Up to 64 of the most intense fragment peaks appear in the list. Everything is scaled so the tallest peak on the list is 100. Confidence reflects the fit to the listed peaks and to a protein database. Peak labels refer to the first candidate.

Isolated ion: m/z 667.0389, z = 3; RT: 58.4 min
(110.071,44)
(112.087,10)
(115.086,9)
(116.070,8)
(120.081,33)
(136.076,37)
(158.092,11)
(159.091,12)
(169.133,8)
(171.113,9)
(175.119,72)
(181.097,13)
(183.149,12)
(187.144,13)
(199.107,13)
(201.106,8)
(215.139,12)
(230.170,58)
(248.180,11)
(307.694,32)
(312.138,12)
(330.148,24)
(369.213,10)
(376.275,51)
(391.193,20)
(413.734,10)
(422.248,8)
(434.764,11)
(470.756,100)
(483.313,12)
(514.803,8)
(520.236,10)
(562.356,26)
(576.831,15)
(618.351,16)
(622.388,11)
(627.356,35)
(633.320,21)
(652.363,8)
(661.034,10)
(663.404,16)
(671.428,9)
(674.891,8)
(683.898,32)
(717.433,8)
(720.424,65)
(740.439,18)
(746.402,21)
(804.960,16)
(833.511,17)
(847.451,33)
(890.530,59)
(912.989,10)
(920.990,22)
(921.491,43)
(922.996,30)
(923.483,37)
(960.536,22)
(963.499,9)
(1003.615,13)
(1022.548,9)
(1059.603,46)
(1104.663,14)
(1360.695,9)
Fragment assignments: 112.087 -> Imm-R-NH3, 158.092 -> y1-NH3, 175.119 -> y1, 187.144 -> internal LT-CO, 215.139 -> internal LT, 230.170 -> tag ion, 391.193 -> y3, 470.756 -> b7++, 483.313 -> b3, 520.236 -> y4, 576.831 -> b9++, 618.351 -> b10-H2O++, 622.388 -> b4-NH3, 627.356 -> b10++, 633.320 -> y5, 661.034 -> parent-H2O+++, 674.891 -> b11-H2O++, 683.898 -> b11++, 740.439 -> b12++, 746.402 -> y6, 804.960 -> b13++, 847.451 -> y7, 923.483 -> b7-NH3, 960.536 -> y8, 1022.548 -> b8-NH3, 1059.603 -> y9, 1360.695 -> y12
Best candidate: [TMT6plex]-GPVREGDVLTLLESER
Probability correct: 99%
Runners-up: nothing close
Mass error: +0.0 ppm; Matched intensity: 48%; Cleavages seen: 10 of 15; Protein match: Small ribosomal subunit protein eS28 (Rps28, P62858); Taxon: Mus musculus; Measured neutral mass: 1998.095 Da

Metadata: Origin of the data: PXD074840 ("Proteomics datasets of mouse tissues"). Species: Mus musculus. Sample details: strain: C57BL/6N; sex: male and female mixed in TMT set. Digested with trypsin. The instrument was Orbitrap Exploris 240, and the fragmentation method was HCD.